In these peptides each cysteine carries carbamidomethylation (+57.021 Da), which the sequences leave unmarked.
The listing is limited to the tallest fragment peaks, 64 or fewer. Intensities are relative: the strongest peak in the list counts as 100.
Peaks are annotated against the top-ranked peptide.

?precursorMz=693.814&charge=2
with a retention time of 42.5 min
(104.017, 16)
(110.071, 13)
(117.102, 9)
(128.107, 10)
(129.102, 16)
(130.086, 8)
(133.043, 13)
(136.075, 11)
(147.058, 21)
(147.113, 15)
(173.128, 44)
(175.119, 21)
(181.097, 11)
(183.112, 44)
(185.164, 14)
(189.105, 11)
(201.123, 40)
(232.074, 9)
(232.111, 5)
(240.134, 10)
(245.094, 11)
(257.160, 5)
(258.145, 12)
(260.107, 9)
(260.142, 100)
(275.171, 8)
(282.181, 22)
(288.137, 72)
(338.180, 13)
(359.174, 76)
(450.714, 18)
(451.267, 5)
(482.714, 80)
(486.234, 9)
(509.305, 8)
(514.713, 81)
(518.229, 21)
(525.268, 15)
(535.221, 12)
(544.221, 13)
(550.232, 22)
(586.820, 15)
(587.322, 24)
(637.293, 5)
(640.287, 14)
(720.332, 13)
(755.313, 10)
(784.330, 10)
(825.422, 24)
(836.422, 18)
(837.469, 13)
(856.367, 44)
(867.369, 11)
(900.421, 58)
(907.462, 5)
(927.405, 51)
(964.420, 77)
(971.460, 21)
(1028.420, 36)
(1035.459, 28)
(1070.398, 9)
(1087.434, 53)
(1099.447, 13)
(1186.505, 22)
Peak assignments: 1087.434: y9, 927.405: y8, 856.367: y7, 173.128: a2, 183.112: b2-H2O, 201.123: b2, 282.181: b3-H2O, 1186.505: y10, 129.102: y1-H2O, 147.113: y1, 525.268: y4, 640.287: y5, 544.221: y9²⁺, 133.043: imm(C(cam)), 258.145: y2-NH3, 535.221: y9-H2O²⁺, 136.075: imm(Y), 755.313: y6, 1070.398: y9-NH3, 275.171: y2, 130.086: y1-NH3, 257.160: y2-H2O
Peptide matches:
  VTVCATDDSYQK, 99%
Mods: only the fixed ones
Formula: C57H91N15O23S
Cleavages seen: 9 of 11
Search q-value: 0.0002
Source protein: RNA polymerase II elongation factor ELL (Ell, O08856)
Location: 118-129
Species: Mus musculus

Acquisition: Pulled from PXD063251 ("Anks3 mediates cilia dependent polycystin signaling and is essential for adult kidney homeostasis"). Sample source (organism): Mus musculus. Anti-Anks3 immunoprecipitation with Protein G magnetic beads; SDS-PAGE, 75 kDa band excised, in-gel reduction, alkylation and trypsin digestion; nanoACQUITY C18 nanoLC, Orbitrap HCD MS/MS, label-free quantitation, triplicate injections. Recorded for this sample: strain: Pkd1 flox/flox; Pax8rtTA; TetOCre; material: primary kidney cell culture; extract: anti-Anks3 immunoprecipitate, 75 kDa gel band. The protease used was trypsin. These spectra were measured on Q Exactive Plus.